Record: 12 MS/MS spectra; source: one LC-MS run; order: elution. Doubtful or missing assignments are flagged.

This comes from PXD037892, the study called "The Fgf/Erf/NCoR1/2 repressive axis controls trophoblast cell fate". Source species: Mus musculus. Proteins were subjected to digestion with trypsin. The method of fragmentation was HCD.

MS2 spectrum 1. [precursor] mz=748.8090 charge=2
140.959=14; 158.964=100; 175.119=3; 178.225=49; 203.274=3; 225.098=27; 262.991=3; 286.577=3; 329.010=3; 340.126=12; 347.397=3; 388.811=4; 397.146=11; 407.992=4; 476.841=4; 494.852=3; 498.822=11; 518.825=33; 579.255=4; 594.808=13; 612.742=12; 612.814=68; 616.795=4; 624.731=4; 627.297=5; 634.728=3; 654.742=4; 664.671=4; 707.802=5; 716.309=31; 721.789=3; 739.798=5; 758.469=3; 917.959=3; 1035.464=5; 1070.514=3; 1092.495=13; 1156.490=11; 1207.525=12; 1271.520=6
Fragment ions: 175.119 is y(1) | 225.098 is b(2) | 340.126 is b(3) | 397.146 is b(4) | 627.297 is y(7) | 716.309 is p-64(2+) | 739.798 is p-17(2+) | 1092.495 is y(13)-64 | 1156.490 is y(13) | 1207.525 is y(14)-64 | 1271.520 is y(14)
Putative IDs:
  SHDGPGGNM(+15.99)GGSGGHR with an M+1 precursor [low, 55%]
  SHDGP(+15.99)GGNMGGSGGHR with an M+1 precursor [very low, 25%]

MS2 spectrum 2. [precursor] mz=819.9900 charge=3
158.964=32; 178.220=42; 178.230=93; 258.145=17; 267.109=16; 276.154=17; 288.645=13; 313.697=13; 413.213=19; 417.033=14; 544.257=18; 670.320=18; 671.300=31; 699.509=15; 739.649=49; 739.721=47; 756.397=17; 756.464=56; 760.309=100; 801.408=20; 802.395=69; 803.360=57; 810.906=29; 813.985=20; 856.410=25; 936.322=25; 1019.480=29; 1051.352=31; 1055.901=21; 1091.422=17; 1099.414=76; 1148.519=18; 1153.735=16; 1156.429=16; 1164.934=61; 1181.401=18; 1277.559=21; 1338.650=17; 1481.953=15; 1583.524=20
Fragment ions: 258.145 is y(2)-18 | 276.154 is y(2) | 413.213 is y(3) | 671.300 is y(5) | 813.985 is p-17(3+) | 856.410 is y(7) | 936.322 is b(8) | 1019.480 is y(8) | 1051.352 is b(9) | 1055.901 is y(17)(2+) | 1091.422 is b(18)(2+) | 1099.414 is y(18)(2+) | 1148.519 is y(9) | 1156.429 is y(19)-17(2+) | 1164.934 is y(19)(2+) | 1277.559 is y(10) | 1583.524 is b(13)-18
Putative IDs:
  KMSDDDEDDEEEYGKEEHEK with an M+1 precursor [high, 99%]
Modified residues: none
Theoretical neutral mass: 2455.9445 Da
Protein match: Transcription elongation factor SPT6 (Supt6h, Q62383)

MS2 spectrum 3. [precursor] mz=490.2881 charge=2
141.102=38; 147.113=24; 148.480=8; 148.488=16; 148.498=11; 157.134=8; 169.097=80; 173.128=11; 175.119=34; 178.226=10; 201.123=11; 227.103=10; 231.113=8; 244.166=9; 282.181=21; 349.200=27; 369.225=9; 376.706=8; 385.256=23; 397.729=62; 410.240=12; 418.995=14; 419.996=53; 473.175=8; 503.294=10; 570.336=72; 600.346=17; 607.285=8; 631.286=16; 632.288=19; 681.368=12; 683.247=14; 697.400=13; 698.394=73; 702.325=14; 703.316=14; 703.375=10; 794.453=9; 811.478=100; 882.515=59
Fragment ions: 141.102 is a(2) | 169.097 is b(2) | 175.119 is y(1) | 282.181 is b(3) | 385.256 is y(3) | 397.729 is y(7)-17(2+) | 410.240 is b(4) | 570.336 is y(5) | 681.368 is y(6)-17 | 698.394 is y(6) | 794.453 is y(7)-17 | 811.478 is y(7) | 882.515 is y(8)
Putative IDs:
  PALQGQPLR [high, 99%]
Modified residues: none
Theoretical neutral mass: 978.5611 Da
Protein match: Histone-lysine N-methyltransferase EHMT1 (Ehmt1, Q5DW34)

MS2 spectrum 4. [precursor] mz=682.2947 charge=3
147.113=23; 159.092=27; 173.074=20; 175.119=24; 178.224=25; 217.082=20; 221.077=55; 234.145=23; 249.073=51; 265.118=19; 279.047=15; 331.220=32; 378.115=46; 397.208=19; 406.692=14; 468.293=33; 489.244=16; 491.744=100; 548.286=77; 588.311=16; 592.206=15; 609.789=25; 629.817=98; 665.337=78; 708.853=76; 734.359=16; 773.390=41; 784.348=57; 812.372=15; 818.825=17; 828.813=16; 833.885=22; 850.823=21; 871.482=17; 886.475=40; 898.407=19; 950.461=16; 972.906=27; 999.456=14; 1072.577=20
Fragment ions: 175.119 is y(1) | 221.077 is a(2) | 249.073 is b(2) | 279.047 is internal-C(+45.99)E | 331.220 is y(2) | 378.115 is b(3) | 406.692 is y(6)(2+) | 491.744 is y(8)(2+) | 548.286 is y(9)(2+) | 629.817 is y(10)(2+) | 665.337 is y(11)(2+) | 708.853 is y(12)(2+) | 812.372 is y(6)
Putative IDs:
  VC(+45.99)EVC(+45.99)SAYLGLHDNDRR with an M+3 precursor [fairly high, 90%]
Modified residues: methylthio (MMTS) blocking on C2 and methylthio (MMTS) blocking on C5
Theoretical neutral mass: 2040.8638 Da

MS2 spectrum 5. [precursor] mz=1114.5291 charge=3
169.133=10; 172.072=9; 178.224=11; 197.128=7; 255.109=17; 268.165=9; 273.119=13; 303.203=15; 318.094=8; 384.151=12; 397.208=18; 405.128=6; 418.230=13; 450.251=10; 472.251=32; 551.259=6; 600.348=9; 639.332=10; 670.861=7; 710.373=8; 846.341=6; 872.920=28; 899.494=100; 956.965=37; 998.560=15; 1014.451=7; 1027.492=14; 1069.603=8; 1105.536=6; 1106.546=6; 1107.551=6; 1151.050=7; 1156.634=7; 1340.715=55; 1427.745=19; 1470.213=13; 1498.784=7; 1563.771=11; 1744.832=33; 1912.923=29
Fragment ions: 169.133 is internal-PV-28 | 172.072 is b(2) | 197.128 is internal-PV | 255.109 is b(3)-18 | 268.165 is internal-PVA | 273.119 is b(3) | 318.094 is internal-APC(+45.99) | 384.151 is b(4)-18 | 397.208 is internal-EPVA | 405.128 is internal-PC(+45.99)AS | 450.251 is y(8)(2+) | 472.251 is y(4) | 600.348 is y(5) | 639.332 is internal-PVAELE | 670.861 is y(13)(2+) | 872.920 is y(17)(2+) | 899.494 is y(8) | 956.965 is y(19)(2+) | 998.560 is y(9) | 1069.603 is y(10) | 1151.050 is y(23)(2+) | 1156.634 is y(11) | 1340.715 is y(13) | 1427.745 is y(14) | 1470.213 is y(29)(2+) | 1498.784 is y(15) | 1744.832 is y(17) | 1912.923 is y(19)
Putative IDs:
  GNTEPVAELEATTDPAPC(+45.99)ASPSSAVPTTKPAER with an M+1 precursor [fairly high, 90%]
Modified residues: methylthio (MMTS) blocking on C18
Theoretical neutral mass: 3339.5599 Da
Protein match: Nuclear receptor corepressor 1 (Ncor1, Q60974)

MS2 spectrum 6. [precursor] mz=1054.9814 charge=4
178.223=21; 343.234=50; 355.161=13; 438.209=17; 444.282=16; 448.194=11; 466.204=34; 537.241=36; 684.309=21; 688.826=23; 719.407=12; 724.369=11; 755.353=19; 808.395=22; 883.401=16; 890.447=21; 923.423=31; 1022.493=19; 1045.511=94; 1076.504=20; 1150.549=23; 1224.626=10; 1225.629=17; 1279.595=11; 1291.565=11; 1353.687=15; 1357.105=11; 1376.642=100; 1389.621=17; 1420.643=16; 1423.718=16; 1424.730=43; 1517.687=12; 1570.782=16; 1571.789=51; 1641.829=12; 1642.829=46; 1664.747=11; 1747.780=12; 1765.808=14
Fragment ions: 355.161 is internal-QPE | 688.826 is y(12)(2+) | 755.353 is b(15)(2+) | 808.395 is y(7) | 923.423 is y(8) | 1022.493 is y(9) | 1076.504 is b(21)(2+) | 1150.549 is y(10) | 1279.595 is y(11) | 1376.642 is y(12) | 1420.643 is b(27)(2+)
Putative IDs:
  GPIQTLGHTDESASDKGPTQMPC(+45.99)NSLQPEQVDSFQSSPR with an M+1 precursor [low, 60%]

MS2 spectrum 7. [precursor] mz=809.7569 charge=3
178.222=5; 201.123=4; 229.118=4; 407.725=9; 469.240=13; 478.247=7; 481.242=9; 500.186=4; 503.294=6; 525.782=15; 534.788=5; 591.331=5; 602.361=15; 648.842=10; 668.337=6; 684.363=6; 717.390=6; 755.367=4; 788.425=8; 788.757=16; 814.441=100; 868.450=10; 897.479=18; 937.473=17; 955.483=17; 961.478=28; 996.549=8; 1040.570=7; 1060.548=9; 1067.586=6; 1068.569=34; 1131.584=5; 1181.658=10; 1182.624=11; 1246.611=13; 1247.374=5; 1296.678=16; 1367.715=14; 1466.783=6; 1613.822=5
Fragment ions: 201.123 is internal-SL | 229.118 is internal-ID | 407.725 is y(7)(2+) | 469.240 is b(9)-18(2+) | 478.247 is b(9)(2+) | 481.242 is y(8)(2+) | 503.294 is y(4) | 525.782 is b(10)-18(2+) | 534.788 is b(10)(2+) | 591.331 is b(11)(2+) | 602.361 is y(5) | 648.842 is b(12)(2+) | 668.337 is b(6) | 684.363 is b(13)(2+) | 717.390 is y(6) | 755.367 is b(7) | 788.425 is p-64(3+) | 788.757 is p-64(3+) 13C | 814.441 is y(7) | 868.450 is b(8) | 897.479 is y(8)-64 | 937.473 is b(9)-18 | 955.483 is b(9) | 961.478 is y(8) | 996.549 is y(9)-64 | 1040.570 is a(10) | 1060.548 is y(9) | 1067.586 is y(10)-64 | 1068.569 is b(10) | 1131.584 is y(10) | 1181.658 is b(11) | 1246.611 is y(11) | 1296.678 is b(12) | 1367.715 is b(13) | 1466.783 is b(14) | 1613.822 is b(15)
Putative IDs:
  DGRPIESLSLIDAVM(+15.99)PDVVQTR [high, 99%]
Modified residues: oxidation on M15
Theoretical neutral mass: 2426.2475 Da

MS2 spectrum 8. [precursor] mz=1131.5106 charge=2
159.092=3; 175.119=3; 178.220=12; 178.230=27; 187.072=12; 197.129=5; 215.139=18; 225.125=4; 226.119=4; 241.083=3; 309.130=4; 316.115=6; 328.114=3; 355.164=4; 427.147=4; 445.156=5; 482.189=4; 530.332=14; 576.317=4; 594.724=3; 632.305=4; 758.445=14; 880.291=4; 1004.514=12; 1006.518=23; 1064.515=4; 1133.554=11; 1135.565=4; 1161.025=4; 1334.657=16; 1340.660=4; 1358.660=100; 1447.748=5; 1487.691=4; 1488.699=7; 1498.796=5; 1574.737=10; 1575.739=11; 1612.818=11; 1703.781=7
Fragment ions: 175.119 is y(1) | 187.072 is internal-EG | 215.139 is a(2) | 225.125 is b(2)-18 | 226.119 is internal-PQ | 316.115 is internal-EGE | 355.164 is internal-EPQ | 445.156 is internal-EGEE | 530.332 is y(4) | 758.445 is y(6) | 1004.514 is y(8) | 1133.554 is y(9) | 1340.660 is y(11)-18 | 1358.660 is y(11) | 1487.691 is y(12) | 1488.699 is y(12) 13C | 1574.737 is y(13) | 1575.739 is y(13) 13C | 1703.781 is y(14)
Putative IDs:
  EIEGEESEPQEMDIDEILR with an M+1 precursor [high, 99%]
Modified residues: none
Theoretical neutral mass: 2260.0053 Da
Protein match: Chromodomain-helicase-DNA-binding protein 2 (Chd2, E9PZM4)

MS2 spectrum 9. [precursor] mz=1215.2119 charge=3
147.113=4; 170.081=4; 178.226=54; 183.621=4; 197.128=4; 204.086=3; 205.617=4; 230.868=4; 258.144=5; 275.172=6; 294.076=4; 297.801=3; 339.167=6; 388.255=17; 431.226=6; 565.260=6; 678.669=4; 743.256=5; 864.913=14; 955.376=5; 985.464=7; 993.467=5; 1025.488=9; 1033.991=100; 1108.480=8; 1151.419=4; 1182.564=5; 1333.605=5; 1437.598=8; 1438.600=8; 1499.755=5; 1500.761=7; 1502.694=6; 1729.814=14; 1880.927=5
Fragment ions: 147.113 is y(1) | 258.144 is y(2)-17 | 275.172 is y(2) | 339.167 is internal-PPGS | 388.255 is y(3) | 565.260 is internal-PPGSPE | 864.913 is y(15)(2+) | 985.464 is y(18)(2+) | 1033.991 is y(19)(2+)
Putative IDs:
  VENMDISDEEDGGALPPGSPEGLEEDEAELELQK with an M+2 precursor [low, 60%]

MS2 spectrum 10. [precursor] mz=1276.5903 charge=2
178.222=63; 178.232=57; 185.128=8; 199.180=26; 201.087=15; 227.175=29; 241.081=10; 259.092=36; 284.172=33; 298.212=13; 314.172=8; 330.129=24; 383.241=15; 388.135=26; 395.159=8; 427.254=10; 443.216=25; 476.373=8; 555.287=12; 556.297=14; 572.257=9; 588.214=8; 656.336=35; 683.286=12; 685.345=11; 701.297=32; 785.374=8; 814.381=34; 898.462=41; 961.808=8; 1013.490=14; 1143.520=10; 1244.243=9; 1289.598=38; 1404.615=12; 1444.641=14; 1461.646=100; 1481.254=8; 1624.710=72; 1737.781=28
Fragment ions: 185.128 is internal-LA | 199.180 is a(2) | 201.087 is internal-AE | 227.175 is b(2) | 241.081 is internal-EE-18 | 259.092 is internal-EE | 284.172 is y(2) | 298.212 is b(3) | 314.172 is internal-LAE | 330.129 is internal-AEE | 383.241 is y(3) | 388.135 is internal-EEE | 427.254 is b(4) | 443.216 is internal-LAEE | 555.287 is y(5) | 556.297 is b(5) | 656.336 is y(6) | 685.345 is b(6) | 785.374 is y(7) | 814.381 is b(7) | 898.462 is y(8) | 1013.490 is y(9) | 1289.598 is y(11) | 1404.615 is y(12) | 1461.646 is y(13) | 1624.710 is y(14) | 1737.781 is y(15)
Putative IDs:
  ILAEEEELYGDFEDLETGDVHK with an M+1 precursor [high, 99%]
Modified residues: none
Theoretical neutral mass: 2550.1650 Da
Protein match: MKIAA0187 protein (Bms1, Q6ZQH0)

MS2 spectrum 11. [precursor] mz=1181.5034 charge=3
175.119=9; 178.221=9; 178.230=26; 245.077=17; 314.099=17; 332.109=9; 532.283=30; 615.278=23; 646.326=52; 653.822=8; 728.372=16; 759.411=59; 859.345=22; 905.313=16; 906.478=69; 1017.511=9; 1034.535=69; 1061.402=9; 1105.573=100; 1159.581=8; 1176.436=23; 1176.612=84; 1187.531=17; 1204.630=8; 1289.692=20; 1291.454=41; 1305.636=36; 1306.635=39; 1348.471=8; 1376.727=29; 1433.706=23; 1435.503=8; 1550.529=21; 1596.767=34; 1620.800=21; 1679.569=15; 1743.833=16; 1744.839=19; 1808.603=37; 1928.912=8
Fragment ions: 175.119 is y(1) | 245.077 is internal-ED | 314.099 is internal-EDS-18 | 332.109 is internal-EDS | 532.283 is y(5) | 615.278 is b(5) | 646.326 is y(6) | 759.411 is y(7) | 859.345 is b(7) | 906.478 is y(8) | 1017.511 is y(9)-17 | 1034.535 is y(9) | 1061.402 is b(9) | 1105.573 is y(10) | 1159.581 is y(11)-17 | 1176.436 is b(10) | 1176.612 is y(11) | 1289.692 is y(12) | 1291.454 is b(11) | 1348.471 is b(12) | 1376.727 is y(13) | 1435.503 is b(13) | 1550.529 is b(14) | 1620.800 is y(15) | 1679.569 is b(15) | 1808.603 is b(16)
Putative IDs:
  VREDDEDSDDDGSDEEIDESLAAQFLNSGNVR with an M+1 precursor [high, 99%]
Modified residues: none
Theoretical neutral mass: 3540.4884 Da
Protein match: E3 ubiquitin-protein ligase TRIP12 (Trip12, G5E870)

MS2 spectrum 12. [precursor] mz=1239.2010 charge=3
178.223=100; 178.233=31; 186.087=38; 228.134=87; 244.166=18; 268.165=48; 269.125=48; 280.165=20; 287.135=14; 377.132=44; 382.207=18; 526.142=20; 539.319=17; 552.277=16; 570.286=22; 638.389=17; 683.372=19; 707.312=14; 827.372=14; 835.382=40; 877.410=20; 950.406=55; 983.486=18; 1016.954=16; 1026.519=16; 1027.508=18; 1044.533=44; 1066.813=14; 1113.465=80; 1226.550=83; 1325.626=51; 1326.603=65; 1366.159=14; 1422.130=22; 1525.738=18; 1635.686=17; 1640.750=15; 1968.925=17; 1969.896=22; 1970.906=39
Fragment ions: 228.134 is b(2) | 244.166 is y(2) | 377.132 is b(3) | 526.142 is internal-NC(+45.99)FD | 835.382 is y(7) | 950.406 is y(8) | 1113.465 is y(9) | 1226.550 is y(10) | 1325.626 is y(11) | 1422.130 is y(26)(2+) | 1525.738 is y(13) | 1640.750 is y(14)
Putative IDs:
  INC(+45.99)FDFSPN(+0.98)GETVISSSDDDSIVLYDC(+45.99)QEGKPK [fairly high, 85%]
Modified residues: methylthio (MMTS) blocking on C3, deamidation on N9 and methylthio (MMTS) blocking on C27
Theoretical neutral mass: 3714.5722 Da
Protein match: WD repeat-containing protein 82 (Wdr82, Q8BFQ4)